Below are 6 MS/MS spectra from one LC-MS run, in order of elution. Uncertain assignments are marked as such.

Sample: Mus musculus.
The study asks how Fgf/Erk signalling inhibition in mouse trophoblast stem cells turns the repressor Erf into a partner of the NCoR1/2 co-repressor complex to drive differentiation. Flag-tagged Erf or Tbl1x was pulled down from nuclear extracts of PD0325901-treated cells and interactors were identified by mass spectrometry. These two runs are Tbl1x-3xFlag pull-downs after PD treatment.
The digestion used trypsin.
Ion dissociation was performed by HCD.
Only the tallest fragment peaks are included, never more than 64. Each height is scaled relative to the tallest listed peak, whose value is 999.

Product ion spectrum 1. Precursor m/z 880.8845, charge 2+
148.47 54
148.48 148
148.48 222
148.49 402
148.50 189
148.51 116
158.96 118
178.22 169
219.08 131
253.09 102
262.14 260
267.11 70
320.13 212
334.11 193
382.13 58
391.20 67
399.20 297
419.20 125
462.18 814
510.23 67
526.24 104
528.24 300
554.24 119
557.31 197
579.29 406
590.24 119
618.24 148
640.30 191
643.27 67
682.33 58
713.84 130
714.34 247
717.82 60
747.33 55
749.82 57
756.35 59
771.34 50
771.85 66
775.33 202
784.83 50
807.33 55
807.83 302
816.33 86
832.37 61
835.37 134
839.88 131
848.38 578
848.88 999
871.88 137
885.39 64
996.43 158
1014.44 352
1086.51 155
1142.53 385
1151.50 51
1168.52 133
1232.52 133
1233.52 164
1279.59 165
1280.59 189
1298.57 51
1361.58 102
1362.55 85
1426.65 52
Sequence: M(+15.99)ADFHKEELDEHDK at M+1
ID confidence: 99%
Next best: n/a
Stretches of unproven order: M1-A2
Peak labels:
- b2, 219.08
- y2, 262.14
- b3, 334.11
- internal-DEH, 382.13
- y3, 399.20
- y4-H2O, 510.23
- y4, 528.24
- b5-CH4SO, 554.24
- a5, 590.24
- b5, 618.24
- y10++, 640.30
- y5, 643.27
- b6-CH4SO, 682.33
- y11++, 713.84
- y11++ isotope, 714.34
- b12++, 749.82
- y6, 756.35
- y12++, 771.34
- y12++ isotope, 771.85
- b13++, 807.33
- b13++ isotope, 807.83
- parent-CH4SO++, 848.38
- parent-CH4SO++ isotope, 848.88
- y7, 885.39
- y8-H2O, 996.43
- y8, 1014.44
- y9, 1142.53
- b10-CH4SO, 1168.52
- b10, 1232.52
- b10 isotope, 1233.52
- y10, 1279.59
- y10 isotope, 1280.59
- b11, 1361.58

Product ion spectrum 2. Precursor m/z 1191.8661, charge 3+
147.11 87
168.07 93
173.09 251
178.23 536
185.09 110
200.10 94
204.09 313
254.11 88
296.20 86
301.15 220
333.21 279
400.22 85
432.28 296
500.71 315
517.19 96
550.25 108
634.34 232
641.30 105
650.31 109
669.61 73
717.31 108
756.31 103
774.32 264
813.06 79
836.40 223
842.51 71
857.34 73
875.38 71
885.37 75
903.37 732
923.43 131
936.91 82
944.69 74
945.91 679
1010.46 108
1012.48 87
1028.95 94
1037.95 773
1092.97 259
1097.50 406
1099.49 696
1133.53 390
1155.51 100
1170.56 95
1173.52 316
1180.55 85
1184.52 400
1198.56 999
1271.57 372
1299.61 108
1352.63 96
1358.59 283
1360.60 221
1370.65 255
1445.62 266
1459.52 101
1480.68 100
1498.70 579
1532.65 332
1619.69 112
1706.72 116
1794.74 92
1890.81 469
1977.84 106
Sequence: ADSDGAKEEPVVTAQPSPSSSSSSSSSSSSDSDVSVK at M+1
ID confidence: 99%
Next best: n/a
Stretches of unproven order: A1-A6, K7-E8, P18-S19, S30-D31, S32-D33, S35-V36
Peak labels:
- y1, 147.11
- internal-TA, 173.09
- internal-PS, 185.09
- internal-AQ, 200.10
- internal-PVV, 296.20
- internal-TAQ, 301.15
- y3, 333.21
- internal-VTAQ, 400.22
- y4, 432.28
- b10++, 500.71
- b6, 517.19
- b11++, 550.25
- y6, 634.34
- b13-H2O++, 641.30
- b13++, 650.31
- b8-H2O, 756.31
- b8, 774.32
- y8, 836.40
- a9, 875.38
- b9-H2O, 885.37
- b9, 903.37
- y9, 923.43
- y20-H2O++, 936.91
- y20++, 945.91
- y10, 1010.46
- y22-H2O++, 1028.95
- y22++, 1037.95
- y23-H2O++, 1092.97
- y11, 1097.50
- b11, 1099.49
- a12, 1170.56
- b12-H2O, 1180.55
- y12, 1184.52
- b12, 1198.56
- y13, 1271.57
- b13, 1299.61
- b14-H2O, 1352.63
- y14, 1358.59
- b14, 1370.65
- y15, 1445.62
- b15-H2O, 1480.68
- b15, 1498.70
- y16, 1532.65
- y17, 1619.69
- y18, 1706.72
- y20, 1890.81
- y21, 1977.84

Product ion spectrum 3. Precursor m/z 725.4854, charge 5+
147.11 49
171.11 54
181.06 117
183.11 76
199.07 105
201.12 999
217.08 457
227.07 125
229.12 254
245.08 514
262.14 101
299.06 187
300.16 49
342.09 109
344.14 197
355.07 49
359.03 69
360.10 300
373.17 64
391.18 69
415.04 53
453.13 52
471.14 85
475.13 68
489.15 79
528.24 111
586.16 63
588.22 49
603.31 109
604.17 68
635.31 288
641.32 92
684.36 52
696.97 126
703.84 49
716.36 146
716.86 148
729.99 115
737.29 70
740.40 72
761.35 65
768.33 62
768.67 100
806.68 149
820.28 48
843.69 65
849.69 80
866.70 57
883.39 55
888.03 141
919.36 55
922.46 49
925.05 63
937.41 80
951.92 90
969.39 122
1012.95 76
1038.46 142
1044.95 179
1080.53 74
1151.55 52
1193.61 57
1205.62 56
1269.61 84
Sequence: DLDEDEDEDEDDVGEHEDDHPGM(+15.99)EVVLHEDK at M+1
ID confidence: 60%
Next best: DLDEDEDEDEDDVGEHEDDHP(+15.99)GMEVVLHEDK at M+1 (prob. 35%)
These differ only in where the modification sits.
Peak labels, assuming the first:
- y1, 147.11
- a2, 201.12
- internal-DE-CO, 217.08
- internal-DE-H2O, 227.07
- b2, 229.12
- internal-DE, 245.08
- y2, 262.14
- internal-DED-H2O, 342.09
- b3, 344.14
- internal-DED, 360.10
- y3-H2O, 373.17
- y3, 391.18
- internal-DEDD, 475.13
- internal-DEDE, 489.15
- y4, 528.24
- b5, 588.22
- y11-CH4SO++, 603.31
- y11++, 635.31
- y5, 641.32
- y18+++, 696.97
- y12++, 703.84
- y19+++, 729.99
- y6, 740.40
- y13++, 761.35
- y20+++, 768.33
- y20+++ isotope, 768.67
- y21+++, 806.68
- y22+++, 849.69
- y15++, 883.39
- y23+++, 888.03
- y16++, 951.92
- y25+++, 969.39
- y18-CH4SO++, 1012.95
- y18++, 1044.95
- y11-CH4SO, 1205.62
- y11, 1269.61

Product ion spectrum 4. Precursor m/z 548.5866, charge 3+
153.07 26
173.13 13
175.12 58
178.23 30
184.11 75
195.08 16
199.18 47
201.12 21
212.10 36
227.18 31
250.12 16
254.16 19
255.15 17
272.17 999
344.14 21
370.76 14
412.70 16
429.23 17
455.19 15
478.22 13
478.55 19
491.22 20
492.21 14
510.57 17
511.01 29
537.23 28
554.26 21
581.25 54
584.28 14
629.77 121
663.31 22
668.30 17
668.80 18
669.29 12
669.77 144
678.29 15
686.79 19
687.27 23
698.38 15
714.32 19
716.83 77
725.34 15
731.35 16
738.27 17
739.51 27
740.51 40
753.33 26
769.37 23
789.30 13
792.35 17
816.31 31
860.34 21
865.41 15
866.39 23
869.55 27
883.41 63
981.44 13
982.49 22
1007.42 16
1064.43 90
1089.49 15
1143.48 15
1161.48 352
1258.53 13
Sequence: NPPGFAFVEFEDPR with a sodium ion in place of a proton (+21.982 Da); the site is not settled
ID confidence: 90%
Next best: n/a
Peak labels:
- y1, 175.12
- a2, 184.11
- b2-NH3, 195.08
- b2, 212.10
- y2-H2O, 254.16
- y2-NH3, 255.15
- y2, 272.17
- y12+++, 478.22
- y12+++ isotope, 478.55
- y13+++, 510.57
- b6, 584.28
- y5, 663.31
- y11++, 668.30
- y11++ isotope, 668.80
- b7-NH3, 714.32
- y12++, 716.83
- b7, 731.35
- b9, 981.44

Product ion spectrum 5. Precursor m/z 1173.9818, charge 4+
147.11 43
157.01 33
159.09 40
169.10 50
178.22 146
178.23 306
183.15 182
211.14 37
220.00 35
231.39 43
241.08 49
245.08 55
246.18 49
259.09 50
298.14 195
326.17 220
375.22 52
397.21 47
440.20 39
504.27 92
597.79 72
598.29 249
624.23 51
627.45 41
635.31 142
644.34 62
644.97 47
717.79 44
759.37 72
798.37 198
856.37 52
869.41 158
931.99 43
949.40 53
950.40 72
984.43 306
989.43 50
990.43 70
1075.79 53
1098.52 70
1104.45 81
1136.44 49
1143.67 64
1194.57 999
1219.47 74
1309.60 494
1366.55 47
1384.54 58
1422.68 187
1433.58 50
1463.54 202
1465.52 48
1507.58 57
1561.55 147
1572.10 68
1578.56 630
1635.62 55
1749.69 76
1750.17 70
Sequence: KWSLEDDDDDEDDPAEAEKEGTEM(+15.99)EDEELDPLDAYMEEVK at M+2
ID confidence: 85%
Next best: KWSLEDDDDDEDDP(+15.99)AEAEKEGTEMEDEELDPLDAYMEEVK at M+2 (prob. 5%)
These differ only in where the modification sits.
Stretches of unproven order: K1-E5, E11-D12, P14-E28, P31-L32
Peak labels, assuming the first:
- y1, 147.11
- immonium W, 159.09
- internal-PA, 169.10
- internal-PL-CO, 183.15
- internal-PL, 211.14
- internal-EE-H2O, 241.08
- internal-ED, 245.08
- y2, 246.18
- internal-EE, 259.09
- internal-PAE, 298.14
- internal-LDP, 326.17
- y3, 375.22
- internal-PLDA, 397.21
- y4, 504.27
- y10++, 597.79
- y10++ isotope, 598.29
- y5, 635.31
- b5, 644.34
- b6, 759.37
- y6, 798.37
- y7, 869.41
- y8, 984.43
- b8, 989.43
- b8 isotope, 990.43
- b9, 1104.45
- y10, 1194.57
- b10, 1219.47
- y11, 1309.60
- y12, 1422.68
- b12, 1463.54
- b13-NH3, 1561.55
- b13, 1578.56

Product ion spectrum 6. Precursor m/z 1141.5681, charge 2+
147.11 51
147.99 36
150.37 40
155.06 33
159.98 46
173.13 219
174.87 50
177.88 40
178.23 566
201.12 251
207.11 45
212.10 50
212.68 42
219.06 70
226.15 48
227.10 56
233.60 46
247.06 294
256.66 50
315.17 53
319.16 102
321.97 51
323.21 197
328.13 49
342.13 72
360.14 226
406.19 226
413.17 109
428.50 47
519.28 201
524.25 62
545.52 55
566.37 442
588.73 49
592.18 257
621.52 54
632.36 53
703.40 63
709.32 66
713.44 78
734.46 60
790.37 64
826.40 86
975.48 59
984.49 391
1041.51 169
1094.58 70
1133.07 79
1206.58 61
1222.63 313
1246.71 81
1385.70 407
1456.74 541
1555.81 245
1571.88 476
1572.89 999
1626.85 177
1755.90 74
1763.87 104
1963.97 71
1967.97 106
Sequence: none found